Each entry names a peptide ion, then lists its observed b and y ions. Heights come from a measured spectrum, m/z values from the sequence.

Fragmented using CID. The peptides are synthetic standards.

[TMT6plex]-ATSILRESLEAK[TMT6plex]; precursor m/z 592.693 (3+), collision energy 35
BEGIN PEAKS
301.207 (125) b1
376.276 (333) y1
402.255 (83) b2
436.282 (749) b6++
447.313 (916) y2
489.287 (166) b3
500.803 (250) b7++
531.311 (83) y7++
544.319 (208) b8++
576.355 (624) y3
587.853 (42) y8++
600.861 (83) b9++
602.371 (416) b4
644.395 (125) y9++
665.382 (999) b10++
687.911 (125) y10++
689.440 (250) y4
700.901 (125) b11++
715.455 (333) b5
738.435 (541) y11++
776.472 (333) y5
871.556 (83) b6
905.514 (250) y6
END PEAKS

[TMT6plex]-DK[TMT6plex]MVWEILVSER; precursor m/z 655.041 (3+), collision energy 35
BEGIN PEAKS
245.635 (41) y4++
345.197 (102) b1
351.731 (122) b2++
391.194 (82) y3
417.251 (306) b3++
466.786 (408) b4++
490.262 (102) y4
559.825 (204) b5++
565.814 (122) y9++
603.346 (184) y5
624.347 (999) b6++
680.889 (714) b7++
702.455 (41) b2
716.430 (265) y6
737.431 (591) b8++
786.965 (245) b9++
809.963 (489) y11++
830.481 (102) b10++
833.496 (61) b3
845.473 (122) y7
895.002 (184) b11++
932.564 (61) b4
1031.552 (347) y8
1130.620 (61) y9
1360.770 (20) b7
END PEAKS

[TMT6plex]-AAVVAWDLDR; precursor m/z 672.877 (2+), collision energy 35
BEGIN PEAKS
301.207 (220) b1
372.244 (270) b2
403.230 (729) y3
437.725 (10) y7++
471.313 (719) b3
487.259 (10) y8++
518.257 (70) y4
570.381 (400) b4
641.418 (669) b5
704.336 (80) y5
775.373 (210) y6
827.498 (160) b6
874.442 (300) y7
942.525 (999) b7
973.510 (160) y8
1044.547 (230) y9
1055.609 (60) b8
1170.636 (460) b9
END PEAKS

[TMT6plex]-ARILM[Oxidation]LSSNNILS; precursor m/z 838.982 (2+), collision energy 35
BEGIN PEAKS
457.308 (10) b2
472.302 (20) b6++
515.818 (20) b7++
559.334 (10) b8++
560.304 (10) y5
616.355 (50) b9++
673.377 (849) b10++
683.477 (100) b4
688.882 (10) y12++
729.919 (999) b11++
734.368 (20) y7
786.461 (579) b12++
943.596 (40) b6
1030.628 (30) b7
1117.660 (20) b8
1231.703 (20) b9
1345.746 (30) b10
1458.830 (20) b11
END PEAKS

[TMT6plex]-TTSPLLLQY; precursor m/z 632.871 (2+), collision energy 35
BEGIN PEAKS
310.140 (272) y2
423.224 (204) y3
519.298 (182) b3
536.308 (68) y4
729.434 (227) b5
746.445 (114) y6
842.518 (999) b6
955.603 (750) b7
END PEAKS

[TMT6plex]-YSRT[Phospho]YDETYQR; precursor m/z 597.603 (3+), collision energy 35
BEGIN PEAKS
175.119 (30) y1
284.148 (10) y4++
303.178 (30) y2
318.687 (120) b3++
393.234 (30) b1
406.183 (10) y6++
409.194 (360) b4++
466.241 (80) y3
480.266 (40) b2
487.714 (30) y7++
490.726 (90) b5++
548.239 (999) b6++
567.289 (320) y4
578.221 (100) y8++
612.760 (130) b7++
636.367 (20) b3
663.284 (60) b8++
696.331 (539) y5
699.788 (30) y10++
744.816 (40) b9++
808.845 (170) b10++
811.358 (150) y6
817.381 (90) b4
974.421 (250) y7
END PEAKS

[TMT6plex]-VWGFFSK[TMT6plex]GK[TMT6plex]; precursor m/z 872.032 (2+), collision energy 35
BEGIN PEAKS
329.239 (430) b1
376.276 (200) y1
433.297 (230) y2
439.297 (50) y4++
512.831 (90) y5++
515.318 (270) b2
572.339 (280) b3
586.366 (70) y6++
614.876 (160) y7++
655.887 (120) b7++
684.397 (110) b8++
707.916 (819) y8++
719.408 (470) b4
790.555 (400) y3
877.587 (240) y4
953.508 (120) b6
1024.656 (539) y5
1171.724 (220) y6
1228.745 (779) y7
1310.766 (160) b7
1367.788 (90) b8
1414.825 (999) y8
END PEAKS

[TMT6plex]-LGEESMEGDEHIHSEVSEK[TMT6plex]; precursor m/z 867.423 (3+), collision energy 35
BEGIN PEAKS
343.254 (20) b1
376.276 (160) y1
505.318 (90) y2
522.780 (170) y7++
529.318 (60) b3
579.322 (60) y8++
592.350 (340) y3
647.851 (90) y9++
658.361 (60) b4
691.419 (260) y4
712.373 (240) y10++
722.317 (999) b11++
745.393 (50) b5
769.886 (60) y11++
778.859 (390) b12++
798.397 (90) y12++
820.461 (250) y5
847.388 (370) b13++
876.433 (70) b6
890.904 (90) b14++
907.493 (549) y6
928.438 (30) y14++
955.425 (260) b15++
971.954 (30) y15++
1005.476 (350) b7
1036.476 (60) y16++
1044.552 (769) y7
1048.476 (50) b17++
1062.497 (30) b8
1100.997 (20) y17++
1112.997 (100) b18++
1129.508 (90) y18++
1157.636 (90) y8
1177.524 (509) b9
1306.567 (310) b10
1443.626 (130) b11
1556.710 (100) b12
END PEAKS

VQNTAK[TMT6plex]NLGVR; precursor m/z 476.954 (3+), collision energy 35
BEGIN PEAKS
175.119 (10) y1
228.134 (100) b2
331.209 (60) y3
342.177 (10) b3
436.264 (20) b6++
443.225 (20) b4
444.293 (90) y4
458.301 (70) y6++
493.819 (70) y7++
514.262 (10) b5
544.343 (70) y8++
549.827 (30) b8++
558.336 (40) y5
601.364 (999) y9++
627.872 (20) b10++
665.394 (50) y10++
END PEAKS